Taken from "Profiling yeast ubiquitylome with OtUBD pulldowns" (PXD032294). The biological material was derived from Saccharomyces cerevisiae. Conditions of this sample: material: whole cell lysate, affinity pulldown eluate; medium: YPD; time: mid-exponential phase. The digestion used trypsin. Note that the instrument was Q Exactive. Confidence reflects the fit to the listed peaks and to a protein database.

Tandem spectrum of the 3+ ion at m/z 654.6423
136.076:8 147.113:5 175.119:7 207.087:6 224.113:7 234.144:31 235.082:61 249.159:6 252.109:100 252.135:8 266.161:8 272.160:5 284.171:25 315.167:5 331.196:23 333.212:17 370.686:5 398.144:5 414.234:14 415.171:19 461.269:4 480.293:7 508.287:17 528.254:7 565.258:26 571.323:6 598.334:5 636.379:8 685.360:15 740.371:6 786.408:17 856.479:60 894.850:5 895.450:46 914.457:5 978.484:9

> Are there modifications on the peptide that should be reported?
Yes. What should be reported: oxidation on M9.

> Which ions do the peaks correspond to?
147.113: y1 +K, 234.144: y2 +S, 333.212: y3 +V, 461.269: y4 +Q, 598.334: y5 +H, 685.360: y6 +S, 786.408: y7 +T, 914.457: y8 +Q, 252.109: b2 +NH, 415.171: b3 +Y, 528.254: b4 +I, 235.082: b2-NH3, 398.144: b3-NH3, 224.113: a2, 136.076: Imm-Y

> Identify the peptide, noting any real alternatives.
NHYITASNM[+15.9949]QTSHQVSK, confident, 99%
Likely co-fragmented peptide: KADVPPPSADPSK/2 at m/z 654.84, with 315.167: b3, 331.196: y3, 414.234: b4, 895.450: y9, 978.484: b10